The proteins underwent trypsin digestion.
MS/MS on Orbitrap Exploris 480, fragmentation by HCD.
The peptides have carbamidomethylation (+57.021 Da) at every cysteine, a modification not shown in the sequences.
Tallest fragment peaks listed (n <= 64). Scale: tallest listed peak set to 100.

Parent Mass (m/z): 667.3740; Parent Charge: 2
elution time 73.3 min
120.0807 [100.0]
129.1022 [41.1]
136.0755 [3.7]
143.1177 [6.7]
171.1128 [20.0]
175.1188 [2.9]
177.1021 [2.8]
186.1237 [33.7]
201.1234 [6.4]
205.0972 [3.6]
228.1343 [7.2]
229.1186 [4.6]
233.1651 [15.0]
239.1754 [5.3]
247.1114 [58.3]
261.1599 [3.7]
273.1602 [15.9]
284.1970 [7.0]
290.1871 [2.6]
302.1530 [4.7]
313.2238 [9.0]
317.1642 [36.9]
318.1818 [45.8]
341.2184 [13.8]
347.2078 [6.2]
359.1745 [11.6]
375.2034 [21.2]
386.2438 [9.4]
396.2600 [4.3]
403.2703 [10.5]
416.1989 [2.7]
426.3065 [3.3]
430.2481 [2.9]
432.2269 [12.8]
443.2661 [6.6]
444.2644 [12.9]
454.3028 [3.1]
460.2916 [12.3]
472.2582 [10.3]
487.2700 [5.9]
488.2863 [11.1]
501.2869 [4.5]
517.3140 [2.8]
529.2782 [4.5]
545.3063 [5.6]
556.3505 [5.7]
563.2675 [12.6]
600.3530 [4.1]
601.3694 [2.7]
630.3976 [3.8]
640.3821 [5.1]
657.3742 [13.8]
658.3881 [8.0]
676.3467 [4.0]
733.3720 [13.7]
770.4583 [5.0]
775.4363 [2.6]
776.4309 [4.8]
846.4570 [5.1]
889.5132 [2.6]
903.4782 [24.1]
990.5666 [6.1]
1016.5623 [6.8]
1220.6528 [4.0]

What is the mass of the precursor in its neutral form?
Applying (m/z − 1.00728) × 2 yields 1332.733 Da.

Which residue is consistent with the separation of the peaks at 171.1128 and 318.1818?
The residue matching the gap of 147.0690 is phenylalanine (F), residue mass 147.0684.

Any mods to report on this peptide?
No.

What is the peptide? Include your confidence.
IGFIGLGIMGKPM (confidence 99%)

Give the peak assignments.
247.11 [y2] | 375.20 [y3] | 432.23 [y4] | 563.27 [y5] | 676.35 [y6] | 733.37 [y7] | 846.46 [y8] | 903.48 [y9] | 1016.56 [y10] | 1220.65 [y12] | 171.11 [b2] | 318.18 [b3] | 488.29 [b5] | 601.37 [b6] | 658.39 [b7] | 640.38 [b7-H2O] | 143.12 [a2] | 290.19 [a3] | 460.29 [a5] | 630.40 [a7] | 177.10 [int GF-CO] | 186.12 [int GK] | 205.10 [int GF] | 228.13 [int GLG] | 233.17 [int FI-CO] | 261.16 [int FI] | 284.20 [int IGL] | 302.15 [int GIM] | 317.16 [int MGK] | 341.22 [int IGLG] | 359.17 [int GIMG] | 430.25 [int IMGK] | 120.08 [immonium F]